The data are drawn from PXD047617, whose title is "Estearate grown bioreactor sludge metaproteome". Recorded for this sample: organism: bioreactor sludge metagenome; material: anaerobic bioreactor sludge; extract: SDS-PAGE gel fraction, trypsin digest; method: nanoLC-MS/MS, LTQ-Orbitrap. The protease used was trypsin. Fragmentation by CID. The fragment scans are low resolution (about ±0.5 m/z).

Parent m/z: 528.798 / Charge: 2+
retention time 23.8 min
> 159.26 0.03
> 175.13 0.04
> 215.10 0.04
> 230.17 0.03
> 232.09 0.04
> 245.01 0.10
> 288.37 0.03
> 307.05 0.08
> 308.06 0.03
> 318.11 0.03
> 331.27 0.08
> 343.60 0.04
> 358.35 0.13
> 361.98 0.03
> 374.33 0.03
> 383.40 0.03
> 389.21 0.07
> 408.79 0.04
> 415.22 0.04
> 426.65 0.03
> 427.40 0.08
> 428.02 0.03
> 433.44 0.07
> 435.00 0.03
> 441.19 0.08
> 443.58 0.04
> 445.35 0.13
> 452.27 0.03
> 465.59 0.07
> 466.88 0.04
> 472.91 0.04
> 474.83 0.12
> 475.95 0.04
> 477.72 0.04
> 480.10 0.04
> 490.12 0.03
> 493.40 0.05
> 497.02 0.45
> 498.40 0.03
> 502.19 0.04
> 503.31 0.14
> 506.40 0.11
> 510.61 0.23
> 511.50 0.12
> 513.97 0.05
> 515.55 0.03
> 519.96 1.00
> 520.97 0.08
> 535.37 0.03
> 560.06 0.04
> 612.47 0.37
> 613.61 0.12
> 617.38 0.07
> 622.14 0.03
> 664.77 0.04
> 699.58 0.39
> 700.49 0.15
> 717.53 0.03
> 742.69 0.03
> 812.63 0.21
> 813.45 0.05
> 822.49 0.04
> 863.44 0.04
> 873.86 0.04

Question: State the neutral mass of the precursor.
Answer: 1055.581 Da; that is (m/z − 1.00728) times 2.

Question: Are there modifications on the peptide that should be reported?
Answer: Yep: oxidation on M1.

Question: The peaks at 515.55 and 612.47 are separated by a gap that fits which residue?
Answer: The residue mass of proline (P) is 97.05, which matches the gap of 96.92.

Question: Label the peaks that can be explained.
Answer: [(175.13, "y1"), (331.27, "y3"), (515.55, "y5"), (612.47, "y6"), (699.58, "y7"), (812.63, "y8"), (245.01, "b2"), (358.35, "b3"), (445.35, "b4"), (498.40, "y5-NH3"), (427.40, "b4-H2O or y4-NH3"), (519.96, "prec-H2O++"), (613.61, "y6 isotope"), (700.49, "y7 isotope"), (813.45, "y8 isotope")]

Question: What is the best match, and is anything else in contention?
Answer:
1) M(ox)PLSPAIVGR: 98%

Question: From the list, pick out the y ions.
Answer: y1, y3, y5, y6, y7 and y8.